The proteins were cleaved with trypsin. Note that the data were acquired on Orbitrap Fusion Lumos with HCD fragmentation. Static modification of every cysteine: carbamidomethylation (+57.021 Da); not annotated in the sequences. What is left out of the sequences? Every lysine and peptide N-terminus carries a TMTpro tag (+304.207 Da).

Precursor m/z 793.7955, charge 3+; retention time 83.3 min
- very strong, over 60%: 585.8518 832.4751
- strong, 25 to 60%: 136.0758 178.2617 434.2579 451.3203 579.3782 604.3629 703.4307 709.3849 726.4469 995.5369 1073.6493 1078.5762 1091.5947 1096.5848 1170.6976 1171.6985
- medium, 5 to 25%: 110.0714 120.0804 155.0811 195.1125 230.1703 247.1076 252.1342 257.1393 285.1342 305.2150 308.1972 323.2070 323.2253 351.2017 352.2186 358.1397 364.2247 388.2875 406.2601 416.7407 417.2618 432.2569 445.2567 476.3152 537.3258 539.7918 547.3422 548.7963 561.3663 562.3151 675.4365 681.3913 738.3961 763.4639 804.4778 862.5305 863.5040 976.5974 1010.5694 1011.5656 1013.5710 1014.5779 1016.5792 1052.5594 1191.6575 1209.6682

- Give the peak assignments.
  110.0714 Imm-H, 120.0804 Imm-F, 136.0758 Imm-Y, 195.1125 int PP, 257.1393 int HF-CO, 285.1342 int HF, 305.2150 whole tag, 308.1972 int LPP, 406.2601 a1, 432.2569 y4 2+, 434.2579 b1, 445.2567 int PPLH, 451.3203 y1, 537.3258 y6 2+, 547.3422 b2, 561.3663 y2-H2O, 579.3782 y2, 585.8518 y7 2+, 604.3629 b3, 675.4365 a4, 703.4307 b4, 726.4469 y3, 804.4778 a5, 832.4751 b5, 863.5040 y4, 976.5974 y5, 995.5369 b6, 1073.6493 y6, 1078.5762 b7-H2O, 1096.5848 b7, 1170.6976 y7, 1171.6985 y7 isotope, 1191.6575 b8-H2O, 1209.6682 b8

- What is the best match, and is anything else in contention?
  1. ELGVEYTLPPLHFQK | very strong

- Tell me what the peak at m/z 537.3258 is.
  m/z 537.3258 is assigned as y6 2+, that is, the last 6 residues (PLHFQK), charge 2+.

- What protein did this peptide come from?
  Small ribosomal subunit protein uS15m (Mrps15, Q9DC71), residues 185 to 199.

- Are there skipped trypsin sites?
  No missed cleavages.